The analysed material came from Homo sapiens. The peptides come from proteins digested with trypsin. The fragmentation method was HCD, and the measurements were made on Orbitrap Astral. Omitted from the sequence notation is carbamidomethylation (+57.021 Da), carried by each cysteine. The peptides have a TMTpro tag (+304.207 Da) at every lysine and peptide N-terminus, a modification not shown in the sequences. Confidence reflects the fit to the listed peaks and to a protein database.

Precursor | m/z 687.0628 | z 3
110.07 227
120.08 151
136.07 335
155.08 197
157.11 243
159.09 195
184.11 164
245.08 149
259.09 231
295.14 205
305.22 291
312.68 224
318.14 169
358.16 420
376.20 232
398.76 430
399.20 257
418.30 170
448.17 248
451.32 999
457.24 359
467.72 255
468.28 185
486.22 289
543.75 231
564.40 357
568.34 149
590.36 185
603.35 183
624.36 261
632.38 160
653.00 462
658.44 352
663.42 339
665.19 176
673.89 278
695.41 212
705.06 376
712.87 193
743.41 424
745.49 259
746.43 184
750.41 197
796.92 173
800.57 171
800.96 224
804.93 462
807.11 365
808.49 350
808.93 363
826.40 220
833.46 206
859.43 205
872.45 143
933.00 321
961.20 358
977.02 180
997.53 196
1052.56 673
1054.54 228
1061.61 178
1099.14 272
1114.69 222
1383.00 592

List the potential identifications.
YVGALEDMLQALK
Confidence: very strong

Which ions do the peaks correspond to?
y1 (451.32); b7 (1052.56); LED internal (358.16); y2 (564.40); b5 (808.49); immonium Y (136.07); tag ion (305.22); y9-H2O++ (673.89); b3 (624.36); y4-H2O (745.49); b4 (695.41); b1 (468.28)